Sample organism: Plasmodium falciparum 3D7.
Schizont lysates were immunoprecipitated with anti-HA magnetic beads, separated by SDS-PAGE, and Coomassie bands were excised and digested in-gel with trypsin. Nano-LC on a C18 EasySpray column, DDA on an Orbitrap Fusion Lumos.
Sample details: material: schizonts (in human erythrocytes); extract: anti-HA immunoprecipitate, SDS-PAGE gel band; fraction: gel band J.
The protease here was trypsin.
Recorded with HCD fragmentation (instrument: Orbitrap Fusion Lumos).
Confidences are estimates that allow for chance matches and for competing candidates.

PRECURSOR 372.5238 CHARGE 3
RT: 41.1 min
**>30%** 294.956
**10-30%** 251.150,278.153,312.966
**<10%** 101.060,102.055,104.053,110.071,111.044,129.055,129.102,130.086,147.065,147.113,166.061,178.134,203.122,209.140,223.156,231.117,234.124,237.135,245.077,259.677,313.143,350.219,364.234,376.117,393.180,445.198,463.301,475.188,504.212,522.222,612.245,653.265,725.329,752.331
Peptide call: LLHVMEDMK, probability 99%
Explained intensity: 32%; From protein: Merozoite surface protein MSA180 (PF3D7_1014100, Q8IJQ4); Location: 542-550; Species: Plasmodium falciparum; Measured neutral mass: 1114.550 Da; Order not shown by the fragments: none
Fragment ions: imm E (102.055), imm M (104.053), imm H (110.071), y1-H2O (129.102), y1-NH3 (130.086), y1 (147.113), y2 (278.153), internal LHV (350.219), b3 (364.234), internal MED (376.117), y3 (393.180), y7++ (445.198), b4 (463.301), internal VMED (475.188), y4-H2O (504.212), y4 (522.222), y5 (653.265), y6 (752.331)